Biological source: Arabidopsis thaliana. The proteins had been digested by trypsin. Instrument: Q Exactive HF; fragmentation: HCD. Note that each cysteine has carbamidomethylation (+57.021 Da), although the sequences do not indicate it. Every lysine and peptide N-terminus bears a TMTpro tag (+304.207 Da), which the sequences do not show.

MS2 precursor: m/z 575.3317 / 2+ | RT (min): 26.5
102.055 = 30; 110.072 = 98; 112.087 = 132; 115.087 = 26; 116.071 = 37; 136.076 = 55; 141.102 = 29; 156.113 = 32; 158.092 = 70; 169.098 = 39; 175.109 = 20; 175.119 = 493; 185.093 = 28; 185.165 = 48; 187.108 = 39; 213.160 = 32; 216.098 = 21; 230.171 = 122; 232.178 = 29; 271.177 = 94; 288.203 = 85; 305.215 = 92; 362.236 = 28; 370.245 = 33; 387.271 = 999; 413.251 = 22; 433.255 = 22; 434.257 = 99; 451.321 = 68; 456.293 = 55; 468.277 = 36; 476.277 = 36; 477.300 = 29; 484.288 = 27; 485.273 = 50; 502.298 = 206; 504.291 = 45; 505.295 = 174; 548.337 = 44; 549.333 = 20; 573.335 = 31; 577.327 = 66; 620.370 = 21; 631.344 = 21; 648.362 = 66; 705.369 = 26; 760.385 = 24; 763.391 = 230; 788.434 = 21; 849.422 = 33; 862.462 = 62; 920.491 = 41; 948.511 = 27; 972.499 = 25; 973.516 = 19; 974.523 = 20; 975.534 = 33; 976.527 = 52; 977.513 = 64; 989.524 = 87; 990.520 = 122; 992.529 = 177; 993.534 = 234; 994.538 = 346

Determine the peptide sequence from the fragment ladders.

The precursor is at m/z 575.3317, its charge is 2+, and its neutral mass is 1148.649 Da.

The y-ion series, read from the C-terminus, with a start of 19.018 (water plus a proton):
y1 175.119: +156.101 = R
y2 288.203: +113.084 = L/I
y3 387.271: +99.068 = V
y4 502.298: +115.027 = maybe D
y5 573.335: +71.037 = A
Final y -> MH+: 576.32 = a gap (residues unknown)

b-ion series, N-terminus onward, starting at 1.007 (a proton):
b1 362.236: +361.229 = G with the terminal +304.21
b2 476.277: +114.041 = N
b3 577.327: +101.050 = T
b4 648.362: +71.035 = A
b5 763.391: +115.029 = maybe D
b6 862.462: +99.071 = V
Subtracting water and the last b ion from MH+: 269.18 = a mass that would fit L/I + R

From these steps alone: GNTA{115.029}VLR. L = Leu or Ile.

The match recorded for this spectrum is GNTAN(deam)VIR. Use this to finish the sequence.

N(deam) accounts for the 115.029 gap (calc. 115.027).
Calculated mass 1148.647 Da; observed 1148.649 Da.

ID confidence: 99%
Peak annotations: 387.271: y3 | 175.119: y1 | 763.391: b5 | 502.298: y4 | 112.087: R-NH3 immonium | 271.177: y2-NH3 | 305.215: intact tag | 288.203: y2 | 158.092: y1-NH3 | 648.362: b4 | 577.327: b3 | 862.462: b6 | 485.273: y4-NH3 | 185.165: int. VI-CO | 476.277: b2 | 370.245: y3-NH3 | 213.160: int. VI | 573.335: y5 | 362.236: b1 | 484.288: y4-H2O | 216.098: int. NT | 620.370: a4 | 549.333: a3